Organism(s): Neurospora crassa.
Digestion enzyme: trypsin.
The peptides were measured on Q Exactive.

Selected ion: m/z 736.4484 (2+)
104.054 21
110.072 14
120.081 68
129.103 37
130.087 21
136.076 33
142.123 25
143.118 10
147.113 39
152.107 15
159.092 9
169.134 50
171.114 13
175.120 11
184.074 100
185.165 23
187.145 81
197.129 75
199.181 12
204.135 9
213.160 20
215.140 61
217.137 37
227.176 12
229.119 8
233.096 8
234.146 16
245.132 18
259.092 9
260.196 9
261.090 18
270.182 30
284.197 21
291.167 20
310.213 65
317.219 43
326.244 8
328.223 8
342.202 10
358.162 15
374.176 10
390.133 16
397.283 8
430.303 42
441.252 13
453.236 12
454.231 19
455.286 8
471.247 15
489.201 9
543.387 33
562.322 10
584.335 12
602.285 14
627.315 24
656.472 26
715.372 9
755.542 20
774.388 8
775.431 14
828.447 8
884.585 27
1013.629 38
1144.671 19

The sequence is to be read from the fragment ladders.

The neutral mass calculated from the precursor m/z 736.4484 and charge 2+ is 1470.882 Da.

Here is the y series, read from the C-terminus and starting from water plus a proton (19.018):
y1 147.113: +128.095 = K
y2 260.196: +113.083 = L/I
y3 317.219: +57.023 = G
y4 430.303: +113.084 = L/I
y5 543.387: +113.084 = L/I
y6 656.472: +113.085 = L/I
y7 755.542: +99.070 = V
y8 884.585: +129.043 = E
y9 1013.629: +129.044 = E
y10 1144.671: +131.042 = M
Step from the last y ion to MH+: 327.22 = a stretch that the mass alone does not identify

With a proton (1.007) as the starting point, the b ladder from the N-terminus reads:
b2 215.140: +214.133 = a gap that fits L/I + T (order open)
b3 328.223: +113.083 = L/I

Reading, N- to C-terminus: [gap 214.133]LMEEVLLLGLK (unresolved stretches are given as masses). L stands for leucine or isoleucine, which have the same mass.

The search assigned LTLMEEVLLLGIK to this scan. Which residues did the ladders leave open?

Gap 214.133 -> LT (214.132)
The whole peptide comes to 1470.873 Da, against 1470.882 measured.

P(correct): 90%
Peak labels:
- y1, 147.113
- y2, 260.196
- y3, 317.219
- y4, 430.303
- y5, 543.387
- y6, 656.472
- y7, 755.542
- y8, 884.585
- y9, 1013.629
- y10, 1144.671
- b2, 215.140
- b3, 328.223
- y1-H2O, 129.103
- y1-NH3, 130.087
- b2-H2O, 197.129
- b3-H2O, 310.213
- b4-H2O, 441.252
- a2, 187.145
- internal-LG-CO, 143.118
- internal-LG, 171.114
- internal-VL-CO, 185.165
- internal-LL-CO, 199.181
- internal-VL, 213.160
- internal-LM-CO, 217.137
- internal-LL, 227.176
- internal-EV, 229.119
- internal-ME-CO, 233.096
- internal-LM, 245.132
- internal-EE, 259.092
- internal-ME, 261.090
- internal-LLG, 284.197
- internal-VLL, 326.244
- internal-EVL, 342.202
- internal-EEV, 358.162
- internal-LME, 374.176
- internal-MEE, 390.133
- internal-LLLG, 397.283
- internal-EVLL, 455.286
- internal-EEVL, 471.247
- internal-MEEV, 489.201
- imm M, 104.054